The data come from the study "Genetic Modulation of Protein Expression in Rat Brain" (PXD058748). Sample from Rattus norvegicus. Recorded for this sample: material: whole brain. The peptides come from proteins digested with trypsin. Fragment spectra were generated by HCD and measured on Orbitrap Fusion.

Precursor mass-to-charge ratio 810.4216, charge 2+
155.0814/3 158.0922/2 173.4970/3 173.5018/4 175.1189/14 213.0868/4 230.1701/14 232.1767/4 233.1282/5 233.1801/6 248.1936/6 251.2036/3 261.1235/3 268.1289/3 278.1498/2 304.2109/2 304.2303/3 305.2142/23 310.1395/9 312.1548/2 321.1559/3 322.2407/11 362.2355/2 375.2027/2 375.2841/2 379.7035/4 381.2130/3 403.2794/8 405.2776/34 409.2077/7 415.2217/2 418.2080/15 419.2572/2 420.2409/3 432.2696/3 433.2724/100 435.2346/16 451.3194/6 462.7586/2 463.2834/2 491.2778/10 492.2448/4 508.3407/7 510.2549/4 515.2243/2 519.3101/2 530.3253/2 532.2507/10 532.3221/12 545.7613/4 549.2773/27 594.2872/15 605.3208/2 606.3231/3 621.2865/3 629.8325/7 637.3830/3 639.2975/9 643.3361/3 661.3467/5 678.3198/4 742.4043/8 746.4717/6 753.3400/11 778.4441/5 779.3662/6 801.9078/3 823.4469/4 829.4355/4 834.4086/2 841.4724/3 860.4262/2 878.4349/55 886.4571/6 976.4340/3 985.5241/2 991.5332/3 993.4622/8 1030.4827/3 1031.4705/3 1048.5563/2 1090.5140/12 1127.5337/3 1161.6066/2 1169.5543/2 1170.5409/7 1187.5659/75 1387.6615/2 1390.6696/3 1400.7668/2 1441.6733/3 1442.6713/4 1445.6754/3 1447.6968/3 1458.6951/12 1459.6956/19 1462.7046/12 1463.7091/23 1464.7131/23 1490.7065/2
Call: [+304.2071]-QPPDVTENPYR
Confidence in the match: near certain
PTMs: a TMTpro tag on the N-terminus
Elemental formula: C65[13C]7H111N17[15N]2O23
Monoisotopic mass: 1618.8276 Da
Share of listed intensity explained: 60%
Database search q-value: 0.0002
From protein: CWF19-like protein 1 (Cwf19l1, A6JHE9)
Residues: 257-267
Organism: Rattus norvegicus
Observed mass: 1618.829 Da
Order not shown by the fragments: P9-Y10
Assigned peaks: 175.1189 = y1 | 435.2346 = y3 | 549.2773 = y4 | 678.3198 = y5 | 779.3662 = y6 | 878.4349 = y7 | 993.4622 = y8 | 1090.5140 = y9 | 545.7613 = y9++ | 1187.5659 = y10 | 594.2872 = y10++ | 433.2724 = b1 | 530.3253 = b2 | 742.4043 = b4 | 841.4724 = b5 | 158.0922 = y1-NH3 | 321.1559 = y2-NH3 | 418.2080 = y3-NH3 | 532.2507 = y4-NH3 | 860.4262 = y7-H2O | 976.4340 = y8-NH3 | 1169.5543 = y10-H2O | 1170.5409 = y10-NH3 | 405.2776 = a1 | 801.9078 = p-NH3++ | 213.0868 = int PD | 233.1282 = int PY-CO | 261.1235 = int PY | 310.1395 = int PPD | 312.1548 = int PDV | 409.2077 = int PPDV | 510.2549 = int PPDVT | 639.2975 = int PPDVTE | 305.2142 = cleaved tag